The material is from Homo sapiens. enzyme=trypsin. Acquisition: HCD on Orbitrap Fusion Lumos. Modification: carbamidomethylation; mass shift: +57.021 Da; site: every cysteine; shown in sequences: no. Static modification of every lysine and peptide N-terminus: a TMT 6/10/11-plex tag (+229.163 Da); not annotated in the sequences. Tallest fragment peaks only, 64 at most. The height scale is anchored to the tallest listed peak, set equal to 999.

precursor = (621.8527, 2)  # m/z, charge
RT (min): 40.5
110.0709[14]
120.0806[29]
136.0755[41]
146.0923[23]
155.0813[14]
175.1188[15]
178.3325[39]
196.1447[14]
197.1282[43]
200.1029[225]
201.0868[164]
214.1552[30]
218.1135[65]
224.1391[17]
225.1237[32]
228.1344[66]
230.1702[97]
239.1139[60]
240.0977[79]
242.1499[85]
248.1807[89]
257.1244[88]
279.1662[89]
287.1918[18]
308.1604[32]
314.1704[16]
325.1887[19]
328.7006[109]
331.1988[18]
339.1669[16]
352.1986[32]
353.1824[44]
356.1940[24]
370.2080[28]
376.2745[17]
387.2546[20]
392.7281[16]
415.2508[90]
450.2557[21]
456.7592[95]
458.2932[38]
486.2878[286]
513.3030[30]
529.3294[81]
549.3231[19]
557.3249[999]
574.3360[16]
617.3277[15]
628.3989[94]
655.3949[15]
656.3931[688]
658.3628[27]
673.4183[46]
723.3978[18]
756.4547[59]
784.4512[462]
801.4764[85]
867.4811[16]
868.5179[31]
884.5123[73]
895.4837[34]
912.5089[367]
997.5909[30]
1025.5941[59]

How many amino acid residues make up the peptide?
Residue count: 10.

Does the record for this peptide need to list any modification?
None to report.

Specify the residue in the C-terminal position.
Alanine, A.

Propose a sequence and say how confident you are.
1. GQAAVQQLQA 99%

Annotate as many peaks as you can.
218.1135 is y2, 331.1988 is y3, 287.1918 is b1, 415.2508 is b2, 486.2878 is b3, 557.3249 is b4, 656.3931 is b5, 784.4512 is b6, 912.5089 is b7, 1025.5941 is b8, 200.1029 is y2-H2O, 201.0868 is y2-NH3, 314.1704 is y3-NH3, 895.4837 is b7-NH3, 387.2546 is a2, 458.2932 is a3, 529.3294 is a4, 628.3989 is a5, 756.4547 is a6, 884.5123 is a7, 214.1552 is QL-CO internal, 228.1344 is VQ internal, 242.1499 is QL internal, 257.1244 is QQ internal, 356.1940 is VQQ internal, 370.2080 is QQL internal, 230.1702 is tag ion

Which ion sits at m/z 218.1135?
That's y2 at m/z 218.1135, in other words the last 2 residues (QA), charge 1+.